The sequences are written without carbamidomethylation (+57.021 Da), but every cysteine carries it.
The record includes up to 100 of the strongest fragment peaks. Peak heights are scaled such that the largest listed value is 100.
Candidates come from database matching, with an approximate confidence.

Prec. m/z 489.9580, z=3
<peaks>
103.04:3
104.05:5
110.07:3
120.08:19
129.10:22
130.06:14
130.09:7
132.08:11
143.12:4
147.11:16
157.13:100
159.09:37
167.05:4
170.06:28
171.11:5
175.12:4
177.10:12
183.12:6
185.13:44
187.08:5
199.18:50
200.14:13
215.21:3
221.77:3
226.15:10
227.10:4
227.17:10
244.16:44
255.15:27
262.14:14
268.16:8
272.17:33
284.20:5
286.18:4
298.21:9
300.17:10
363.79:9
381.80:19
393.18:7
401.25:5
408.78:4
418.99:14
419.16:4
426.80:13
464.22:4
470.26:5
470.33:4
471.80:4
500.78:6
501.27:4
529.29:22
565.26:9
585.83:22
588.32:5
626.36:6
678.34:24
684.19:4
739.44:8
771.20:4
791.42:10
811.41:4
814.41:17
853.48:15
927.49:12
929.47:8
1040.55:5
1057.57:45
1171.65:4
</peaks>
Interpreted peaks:
* 147.11 = y(1)+
* 244.16 = y(2)+
* 470.26 = y(4)+
* 626.36 = y(5)+
* 739.44 = y(6)+
* 853.48 = y(7)+
* 500.78 = y(8)++
* 1057.57 = y(9)+
* 529.29 = y(9)++
* 585.83 = y(10)++
* 185.13 = b(2)+
* 298.21 = b(3)+
* 129.10 = y(1)-H2O+
* 130.09 = y(1)-NH3+
* 226.15 = y(2)-H2O+
* 1040.55 = y(9)-NH3+
* 157.13 = a(2)+
* 143.12 = internal IG-CO
* 171.11 = internal IG
* 199.18 = internal II-CO
* 227.10 = internal PE
* 227.17 = internal II
* 284.20 = internal IIG
* 120.08 = Imm-F
Best match: AIIIGFNIRPEPK 99%
Mods: none
Calculated monoisotopic mass: 1466.8609 Da
Share of listed intensity explained: 52%
Backbone bonds with an ion: 10 of 12
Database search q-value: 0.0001
Protein match: Translation initiation factor IF-2 (infB, A0A0K2GJQ7)
Residues: 689-701
Organism: Nitrospira moscoviensis
Order not fixed by the main ion series: A1-I2, P10-E11

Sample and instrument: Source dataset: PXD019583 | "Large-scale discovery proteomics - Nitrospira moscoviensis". The sample material stems from Nitrospira moscoviensis. Conditions of this sample: run type: fraction series; strain: M-1; genome: NZ_CP011801.1; material: cells; medium: NOB mineral salts medium with nitrite; setting: membrane bioreactor, steady state; extract: soluble protein fraction, high pH reversed-phase fractionated; fraction: high pH fraction 7. Peptides were generated by digestion with trypsin. Acquisition was done on Q Exactive.